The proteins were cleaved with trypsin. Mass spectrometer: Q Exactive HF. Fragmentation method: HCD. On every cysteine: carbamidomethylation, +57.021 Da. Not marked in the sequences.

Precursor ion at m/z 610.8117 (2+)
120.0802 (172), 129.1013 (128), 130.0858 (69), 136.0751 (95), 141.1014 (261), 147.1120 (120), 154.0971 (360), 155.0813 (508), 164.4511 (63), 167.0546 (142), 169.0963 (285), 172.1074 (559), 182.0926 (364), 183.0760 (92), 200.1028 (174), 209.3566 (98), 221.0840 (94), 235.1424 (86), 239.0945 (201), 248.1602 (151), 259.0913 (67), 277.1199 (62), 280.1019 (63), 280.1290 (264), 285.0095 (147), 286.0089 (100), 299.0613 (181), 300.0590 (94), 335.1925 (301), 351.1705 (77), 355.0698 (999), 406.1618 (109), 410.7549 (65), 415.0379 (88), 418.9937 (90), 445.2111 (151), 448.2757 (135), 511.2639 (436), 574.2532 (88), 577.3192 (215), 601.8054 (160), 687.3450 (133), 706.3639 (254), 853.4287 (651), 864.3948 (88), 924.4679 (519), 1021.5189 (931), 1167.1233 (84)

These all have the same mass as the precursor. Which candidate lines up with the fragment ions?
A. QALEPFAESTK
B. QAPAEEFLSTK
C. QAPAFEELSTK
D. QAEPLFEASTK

Option: C; peptide: QAPAFEELSTK. Matched ions (b and y): 6 for A, 9 for B, 11 for C and 6 for D.

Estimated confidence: 99%
Interpreted peaks:
m/z 120.0802: imm(F)
m/z 129.1013: y(1)-H2O+
m/z 130.0858: y(1)-NH3+
m/z 141.1014: internal-AP-CO
m/z 147.1120: y(1)+
m/z 169.0963: internal-AP
m/z 172.1074: a(2)+
m/z 182.0926: b(2)-H2O+
m/z 183.0760: b(2)-NH3+
m/z 200.1028: b(2)+
m/z 248.1602: y(2)+
m/z 259.0913: internal-EE
m/z 277.1199: internal-FE
m/z 280.1290: b(3)-NH3+
m/z 335.1925: y(3)+
m/z 406.1618: internal-FEE
m/z 445.2111: internal-PAFE
m/z 448.2757: y(4)+
m/z 511.2639: y(9)++
m/z 574.2532: internal-PAFEE
m/z 577.3192: y(5)+
m/z 601.8054: precursor-H2O++
m/z 706.3639: y(6)+
m/z 853.4287: y(7)+
m/z 924.4679: y(8)+
m/z 1021.5189: y(9)+